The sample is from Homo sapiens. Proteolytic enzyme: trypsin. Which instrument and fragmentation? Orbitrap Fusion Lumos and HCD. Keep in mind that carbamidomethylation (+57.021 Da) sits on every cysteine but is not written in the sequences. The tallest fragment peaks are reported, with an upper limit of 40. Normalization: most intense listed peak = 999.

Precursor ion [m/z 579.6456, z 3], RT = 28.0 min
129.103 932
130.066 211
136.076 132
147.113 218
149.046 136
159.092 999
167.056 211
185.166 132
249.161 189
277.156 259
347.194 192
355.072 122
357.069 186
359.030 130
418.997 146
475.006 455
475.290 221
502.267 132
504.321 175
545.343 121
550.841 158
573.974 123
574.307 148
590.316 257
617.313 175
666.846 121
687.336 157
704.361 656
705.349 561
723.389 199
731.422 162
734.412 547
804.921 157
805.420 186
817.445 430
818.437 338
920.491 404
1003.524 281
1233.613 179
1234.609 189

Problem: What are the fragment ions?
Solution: 147.113 = y1; 347.194 = y3; 475.290 = y4; 590.316 = y5; 704.361 = y6; 817.445 = y7; 1003.524 = y8; 502.267 = y8 2+; 1233.613 = y10; 617.313 = y10 2+; 666.846 = y11 2+; 723.389 = y12 2+; 804.921 = y13 2+; 504.321 = b4; 734.412 = b6; 920.491 = b7; 129.103 = y1-H2O; 687.336 = y6-NH3; 573.974 = parent-NH3 3+; 249.161 = internal YL-CO; 277.156 = internal YL; 136.076 = imm Y; 159.092 = imm W; 574.307 = parent-NH3 3+ 13C; 805.420 = y13 2+ 13C; 1234.609 = y10 13C

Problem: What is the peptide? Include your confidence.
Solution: KYLVTEWLNDKAEK
Assignment confidence: very strong

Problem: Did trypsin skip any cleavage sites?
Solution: 2, located after K1 and K11.

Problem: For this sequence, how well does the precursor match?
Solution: Error +0.3 ppm vs. calculated m/z 579.6454.

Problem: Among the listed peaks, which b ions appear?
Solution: b4, b6 and b7.

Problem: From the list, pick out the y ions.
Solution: y1, y3, y4, y5, y6, y7, y8, y10, y11, y12 and y13.